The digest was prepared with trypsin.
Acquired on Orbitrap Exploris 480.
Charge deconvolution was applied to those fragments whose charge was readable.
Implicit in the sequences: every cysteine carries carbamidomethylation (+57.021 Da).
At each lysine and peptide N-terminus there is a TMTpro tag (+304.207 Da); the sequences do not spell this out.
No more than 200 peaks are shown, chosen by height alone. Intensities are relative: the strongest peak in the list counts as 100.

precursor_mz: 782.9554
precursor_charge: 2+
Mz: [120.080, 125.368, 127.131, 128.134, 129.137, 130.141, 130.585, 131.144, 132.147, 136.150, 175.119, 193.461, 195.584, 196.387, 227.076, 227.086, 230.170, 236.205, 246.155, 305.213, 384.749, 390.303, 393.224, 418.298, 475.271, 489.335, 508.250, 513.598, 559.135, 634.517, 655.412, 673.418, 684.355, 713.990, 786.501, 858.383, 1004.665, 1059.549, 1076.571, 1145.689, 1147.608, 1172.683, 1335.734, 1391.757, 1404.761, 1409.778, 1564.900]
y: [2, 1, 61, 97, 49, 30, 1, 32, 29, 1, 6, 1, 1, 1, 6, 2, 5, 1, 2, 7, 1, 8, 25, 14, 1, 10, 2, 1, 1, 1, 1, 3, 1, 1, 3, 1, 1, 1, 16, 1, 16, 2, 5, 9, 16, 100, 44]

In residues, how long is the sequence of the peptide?
12 residues long.

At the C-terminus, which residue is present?
Arginine, symbol R.

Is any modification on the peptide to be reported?
Modifications to report: none.

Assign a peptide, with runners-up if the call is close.
IAPSILSADFAR, probability 99%

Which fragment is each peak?
F immonium 120.080; reporter 127.131; reporter 128.134; reporter 129.137; reporter 130.141; reporter 131.144; reporter 132.147; y1+ 175.119; y2+ 246.155; intact tag 305.213; a1+ 390.303; y3+ 393.224; b1+ 418.298; b2+ 489.335; y4+ 508.250; b4-H2O+ 655.412; b4+ 673.418; b5+ 786.501; y10-NH3+ 1059.549; y10+ 1076.571; y11+ 1147.608; b9+ 1172.683; prec+ 1564.900

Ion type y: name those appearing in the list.
y1, y2, y3, y4, y10 and y11.

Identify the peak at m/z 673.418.
The peak at m/z 673.418 belongs to b4+, i.e. the first 4 residues (IAPS), charge 1+.

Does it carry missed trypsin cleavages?
There are none.

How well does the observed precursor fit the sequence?
theoretical_mz=782.9545; error=+1.1 ppm.